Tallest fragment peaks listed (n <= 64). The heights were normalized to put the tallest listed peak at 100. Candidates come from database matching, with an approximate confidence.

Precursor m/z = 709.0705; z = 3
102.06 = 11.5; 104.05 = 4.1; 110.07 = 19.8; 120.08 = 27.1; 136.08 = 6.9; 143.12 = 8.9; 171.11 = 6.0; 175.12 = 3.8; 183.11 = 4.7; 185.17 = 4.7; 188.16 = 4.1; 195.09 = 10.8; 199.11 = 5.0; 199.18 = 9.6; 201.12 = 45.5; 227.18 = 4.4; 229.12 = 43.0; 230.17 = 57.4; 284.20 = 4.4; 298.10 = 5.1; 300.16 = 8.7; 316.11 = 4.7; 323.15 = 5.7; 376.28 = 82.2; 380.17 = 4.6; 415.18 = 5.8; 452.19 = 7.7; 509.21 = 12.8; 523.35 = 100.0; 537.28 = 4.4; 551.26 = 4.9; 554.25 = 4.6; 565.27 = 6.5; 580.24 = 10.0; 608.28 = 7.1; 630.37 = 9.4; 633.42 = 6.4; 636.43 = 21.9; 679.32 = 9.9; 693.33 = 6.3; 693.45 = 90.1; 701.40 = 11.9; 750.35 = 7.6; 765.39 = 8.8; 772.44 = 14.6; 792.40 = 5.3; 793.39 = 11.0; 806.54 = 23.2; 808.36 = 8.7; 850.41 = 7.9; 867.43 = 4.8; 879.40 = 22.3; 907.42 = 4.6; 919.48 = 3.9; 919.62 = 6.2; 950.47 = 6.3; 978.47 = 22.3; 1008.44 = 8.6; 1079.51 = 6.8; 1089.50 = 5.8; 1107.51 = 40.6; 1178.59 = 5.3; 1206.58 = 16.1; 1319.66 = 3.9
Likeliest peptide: VEADLAGHGQEVLIGLFK[TMT6plex]
Probability: 99%
PTMs: a TMT 6/10/11-plex tag on K18
Intensity explained: 79%
Bond coverage: 13 of 17
From protein: Myoglobin (Mb, P04247)
Residues: 18-35
Neutral mass: 2124.190 Da
Interpreted peaks: E immonium = 102.06, H immonium = 110.07, F immonium = 120.08, int. IG-CO = 143.12, int. IG = 171.11, int. GH = 195.09, int. LI-CO = 199.18, a2 = 201.12, int. LI = 227.18, b2 = 229.12, tag ion = 230.17, int. LIG = 284.20, int. EAD-H2O = 298.10, b3 = 300.16, int. EAD = 316.11, int. HGQ = 323.15, y1 = 376.28, int. GHGQ = 380.17, b4 = 415.18, int. HGQE = 452.19, y2 = 523.35, b11(2+) = 554.25, y3 = 636.43, y4 = 693.45, a8 = 765.39, b8 = 793.39, y5 = 806.54, b9 = 850.41, y6 = 919.62, a10 = 950.47, b10 = 978.47, a11 = 1079.51, b11-H2O = 1089.50, b11 = 1107.51, a12 = 1178.59, b12 = 1206.58, b13 = 1319.66

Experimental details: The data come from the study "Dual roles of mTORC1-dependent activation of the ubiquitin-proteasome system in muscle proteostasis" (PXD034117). Source species: Mus musculus. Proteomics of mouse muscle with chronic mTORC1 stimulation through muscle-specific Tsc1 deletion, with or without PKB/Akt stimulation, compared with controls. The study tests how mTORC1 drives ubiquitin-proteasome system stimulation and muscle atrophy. Sample details: material: skeletal muscle. The peptides result from digestion with trypsin. Instrument: Q Exactive HF.